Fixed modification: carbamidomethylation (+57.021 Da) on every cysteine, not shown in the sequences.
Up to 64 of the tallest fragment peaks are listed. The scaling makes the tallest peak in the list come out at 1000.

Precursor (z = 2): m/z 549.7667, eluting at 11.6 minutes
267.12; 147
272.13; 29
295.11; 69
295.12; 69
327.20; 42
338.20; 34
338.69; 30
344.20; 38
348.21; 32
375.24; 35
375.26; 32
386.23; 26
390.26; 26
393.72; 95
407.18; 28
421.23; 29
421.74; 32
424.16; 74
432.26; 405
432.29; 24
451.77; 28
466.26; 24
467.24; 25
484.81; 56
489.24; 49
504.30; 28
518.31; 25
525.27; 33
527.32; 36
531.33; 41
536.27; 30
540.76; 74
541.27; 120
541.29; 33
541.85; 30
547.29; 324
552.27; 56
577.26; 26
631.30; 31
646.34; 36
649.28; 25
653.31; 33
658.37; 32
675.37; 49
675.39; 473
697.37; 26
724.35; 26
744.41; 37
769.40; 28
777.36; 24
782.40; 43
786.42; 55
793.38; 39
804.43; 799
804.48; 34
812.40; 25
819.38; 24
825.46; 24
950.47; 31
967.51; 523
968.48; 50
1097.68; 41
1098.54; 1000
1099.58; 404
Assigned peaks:
267.12: a2
295.11: b2
338.20: y6 2+
375.24: y3
393.72: y7-H2O 2+
424.16: b3
432.26: y4
540.76: precursor-H2O 2+
541.27: precursor-NH3 2+
547.29: y5
649.28: b5-H2O
658.37: y6-NH3
675.39: y6
786.42: y7-H2O
804.43: y7
819.38: b7-H2O
950.47: y8-NH3
967.51: y8
1098.54: precursor
Likeliest peptide: MYEKDGISR 0.99
Mods: none
Intensity explained: 69%
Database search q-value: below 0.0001
Precursor neutral mass: 1097.519 Da
Residues whose order the peaks leave open: I7-R9

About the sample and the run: The sample under study is from Arabidopsis thaliana. The sample: material: seedlings; time: 10 days; extract: anti-GFP immunoprecipitation. For digestion, trypsin was used. The peptide ions were fragmented by CID; the mass spectrometer was timsTOF Pro.